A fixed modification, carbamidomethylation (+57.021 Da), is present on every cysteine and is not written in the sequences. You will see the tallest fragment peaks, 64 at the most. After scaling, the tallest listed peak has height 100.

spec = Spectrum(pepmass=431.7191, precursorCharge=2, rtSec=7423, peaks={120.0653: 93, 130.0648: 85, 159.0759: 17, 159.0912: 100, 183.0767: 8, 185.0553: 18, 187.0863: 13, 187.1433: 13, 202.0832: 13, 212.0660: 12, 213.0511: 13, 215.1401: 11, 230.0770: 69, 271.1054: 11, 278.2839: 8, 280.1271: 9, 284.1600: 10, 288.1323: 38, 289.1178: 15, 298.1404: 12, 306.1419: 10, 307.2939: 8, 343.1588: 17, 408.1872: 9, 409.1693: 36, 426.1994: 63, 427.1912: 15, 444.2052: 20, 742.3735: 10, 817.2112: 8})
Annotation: 120.0653 (y1), 306.1419 (y2), 230.0770 (b2), 343.1588 (b3), 444.2052 (b4), 288.1323 (y2-H2O), 212.0660 (b2-H2O), 213.0511 (b2-NH3), 426.1994 (b4-H2O), 202.0832 (a2), 159.0912 (imm W)
Suggested sequence: DNLTLWT, 98%
Calculated mass: 861.4232 Da
Residues whose order the peaks leave open: D1-N2

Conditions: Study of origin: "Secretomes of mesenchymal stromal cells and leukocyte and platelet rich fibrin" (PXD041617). The biological source of the sample is Homo sapiens. Conditions of this sample: material: L-PRF conditioned medium; extract: conditioned medium, 3 kDa ultrafiltration. The proteins underwent trypsin digestion. The peptide ions were fragmented by HCD; the mass spectrometer was LTQ Orbitrap Elite.